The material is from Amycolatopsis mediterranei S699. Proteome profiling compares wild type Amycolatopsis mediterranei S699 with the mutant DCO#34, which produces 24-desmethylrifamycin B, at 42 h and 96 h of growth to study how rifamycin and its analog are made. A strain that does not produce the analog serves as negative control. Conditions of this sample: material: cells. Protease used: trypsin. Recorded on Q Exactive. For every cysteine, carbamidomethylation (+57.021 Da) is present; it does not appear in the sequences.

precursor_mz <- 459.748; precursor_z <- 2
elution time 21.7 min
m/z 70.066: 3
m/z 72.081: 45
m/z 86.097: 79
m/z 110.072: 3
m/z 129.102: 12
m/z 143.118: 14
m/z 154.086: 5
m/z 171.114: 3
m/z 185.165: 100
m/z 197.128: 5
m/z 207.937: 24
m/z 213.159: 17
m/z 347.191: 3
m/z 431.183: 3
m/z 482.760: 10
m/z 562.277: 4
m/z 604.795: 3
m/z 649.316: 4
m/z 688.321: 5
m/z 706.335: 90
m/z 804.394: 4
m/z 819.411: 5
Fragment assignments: y3 at 347.19 | y6 at 562.28 | y7 at 649.32 | y8 at 706.34 | y9 at 819.41 | b2 at 213.16 | y1-H2O at 129.10 | y8-H2O at 688.32 | a2 at 185.17 | imm(V) at 72.08 | imm(L/I) at 86.10
Peptide matches:
- VIGSAGSAEK - 99%
Mods: none; Molecular formula: C38H67N11O15; Monoisotopic mass: 917.4818 Da; Matched intensity: 82%; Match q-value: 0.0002; Protein: NADP-dependent oxidoreductase (RAM_02270, A0A9R0NQW4); Taxon: Amycolatopsis mediterranei; Measured neutral mass: 917.481 Da; Residues whose order the peaks leave open: A5-S7, A8-K10